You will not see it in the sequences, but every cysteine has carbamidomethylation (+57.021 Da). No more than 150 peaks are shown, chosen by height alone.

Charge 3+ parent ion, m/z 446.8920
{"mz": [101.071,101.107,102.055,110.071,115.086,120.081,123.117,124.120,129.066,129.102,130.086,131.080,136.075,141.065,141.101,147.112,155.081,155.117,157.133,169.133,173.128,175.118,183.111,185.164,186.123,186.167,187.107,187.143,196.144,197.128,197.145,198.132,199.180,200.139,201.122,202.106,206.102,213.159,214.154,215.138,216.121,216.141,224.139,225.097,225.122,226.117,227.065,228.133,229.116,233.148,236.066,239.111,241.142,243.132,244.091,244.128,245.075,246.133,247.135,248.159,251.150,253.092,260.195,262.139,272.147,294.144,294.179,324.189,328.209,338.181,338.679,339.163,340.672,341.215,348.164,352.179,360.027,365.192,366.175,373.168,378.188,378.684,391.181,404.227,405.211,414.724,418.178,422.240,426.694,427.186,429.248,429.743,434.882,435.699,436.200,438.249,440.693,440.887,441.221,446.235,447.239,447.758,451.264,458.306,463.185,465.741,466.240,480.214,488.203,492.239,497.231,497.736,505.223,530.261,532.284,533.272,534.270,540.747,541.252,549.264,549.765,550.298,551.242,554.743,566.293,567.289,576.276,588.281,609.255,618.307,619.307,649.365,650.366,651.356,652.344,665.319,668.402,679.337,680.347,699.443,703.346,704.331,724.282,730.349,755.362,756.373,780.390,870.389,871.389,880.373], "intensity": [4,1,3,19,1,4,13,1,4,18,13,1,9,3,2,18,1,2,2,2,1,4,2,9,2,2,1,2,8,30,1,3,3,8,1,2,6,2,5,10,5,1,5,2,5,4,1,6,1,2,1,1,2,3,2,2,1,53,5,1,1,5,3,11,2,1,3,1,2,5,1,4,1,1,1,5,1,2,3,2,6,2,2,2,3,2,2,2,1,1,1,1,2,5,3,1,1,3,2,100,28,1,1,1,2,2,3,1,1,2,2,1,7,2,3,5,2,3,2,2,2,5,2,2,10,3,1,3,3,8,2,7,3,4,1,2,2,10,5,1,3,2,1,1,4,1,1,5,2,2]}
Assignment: QLNIDHLNEDK (99%)
Modified residues: none
Monoisotopic mass: 1337.6575 Da
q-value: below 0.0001
Protein match: Troponin T type 3a (Skeletal, fast) isoform X1 (tnnt3a, A0AC58IVY9)
Position in protein: 215-225
Taxon: Danio rerio
Fragment assignments: 147.112 is y1; 262.139 is y2; 391.181 is y3; 505.223 is y4; 618.307 is y5; 755.362 is y6; 378.188 is y6++; 870.389 is y7; 435.699 is y7++; 492.239 is y8++; 549.264 is y9++; 129.102 is y1-H2O; 130.086 is y1-NH3; 244.128 is y2-H2O; 373.168 is y3-H2O; 488.203 is y4-NH3; 426.694 is y7-H2O++; 427.186 is y7-NH3++; 540.747 is y9-NH3++; 224.139 is b2-H2O; 225.122 is b2-NH3; 338.181 is b3-H2O; 339.163 is b3-NH3; 451.264 is b4-H2O; 566.293 is b5-H2O; 703.346 is b6-H2O; 704.331 is b6-NH3; 352.179 is b6-H2O++; 465.741 is b8-H2O++; 466.240 is b8-NH3++; 530.261 is b9-H2O++; 101.071 is a1; 214.154 is a2; 440.887 is precursor-H2O+++; 341.215 is LNI internal; 365.192 is HLN internal; 366.175 is IDH internal; 480.214 is NIDH internal; 101.107 is Imm-K; 102.055 is Imm-E; 110.071 is Imm-H; 436.200 is y7++ isotope; 441.221 is precursor-H2O+++ isotope; 541.252 is y9-NH3++ isotope; 549.765 is y9++ isotope; 619.307 is y5 isotope; 871.389 is y7 isotope

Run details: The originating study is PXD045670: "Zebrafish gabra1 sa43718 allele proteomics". Organism: Danio rerio. The sample: material: whole brain homogenate. Protein digestion was performed with trypsin. The peptides were measured on Q Exactive.